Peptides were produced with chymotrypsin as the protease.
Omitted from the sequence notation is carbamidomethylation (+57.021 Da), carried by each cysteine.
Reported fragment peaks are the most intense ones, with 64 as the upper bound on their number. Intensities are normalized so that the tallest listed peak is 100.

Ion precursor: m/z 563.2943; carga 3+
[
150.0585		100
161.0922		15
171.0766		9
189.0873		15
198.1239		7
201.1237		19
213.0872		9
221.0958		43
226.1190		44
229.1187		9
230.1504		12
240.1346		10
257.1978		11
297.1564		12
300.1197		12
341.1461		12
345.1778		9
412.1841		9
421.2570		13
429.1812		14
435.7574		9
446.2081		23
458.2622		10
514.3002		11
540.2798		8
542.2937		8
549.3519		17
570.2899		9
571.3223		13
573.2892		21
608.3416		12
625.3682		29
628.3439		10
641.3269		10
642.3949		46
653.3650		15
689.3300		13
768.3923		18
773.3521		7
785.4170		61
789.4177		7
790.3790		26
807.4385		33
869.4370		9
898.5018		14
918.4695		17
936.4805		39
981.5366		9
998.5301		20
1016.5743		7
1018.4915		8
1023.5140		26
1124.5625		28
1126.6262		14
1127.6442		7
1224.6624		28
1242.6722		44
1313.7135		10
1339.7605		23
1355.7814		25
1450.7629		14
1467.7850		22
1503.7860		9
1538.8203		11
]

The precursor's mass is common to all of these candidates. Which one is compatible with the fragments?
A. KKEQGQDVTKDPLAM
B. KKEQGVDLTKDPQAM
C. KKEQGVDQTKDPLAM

B = KKEQGVDLTKDPQAM. b and y ions matched to peaks: 7 for A, 15 for B and 9 for C.

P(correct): 99%
Peak identities:
* 150.0585 = y1+
* 198.1239 = internal-PQ-CO
* 201.1237 = internal-DL-CO
* 213.0872 = internal-DP
* 221.0958 = y2+
* 226.1190 = internal-PQ
* 229.1187 = internal-DL
* 230.1504 = internal-TK
* 257.1978 = b2+
* 297.1564 = internal-PQA
* 341.1461 = internal-DPQ
* 345.1778 = internal-TKD
* 412.1841 = internal-DPQA
* 429.1812 = y4-NH3+
* 446.2081 = y4+
* 458.2622 = internal-DLTK
* 514.3002 = b4+
* 571.3223 = b5+
* 653.3650 = b6-NH3+
* 689.3300 = y6+
* 768.3923 = b7-NH3+
* 773.3521 = y7-NH3+
* 785.4170 = b7+
* 790.3790 = y7+
* 898.5018 = b8+
* 981.5366 = b9-H2O+
* 1018.4915 = y9+
* 1127.6442 = b10+
* 1224.6624 = b11-H2O+
* 1242.6722 = b11+
* 1450.7629 = b13-NH3+
* 1467.7850 = b13+
* 1538.8203 = b14+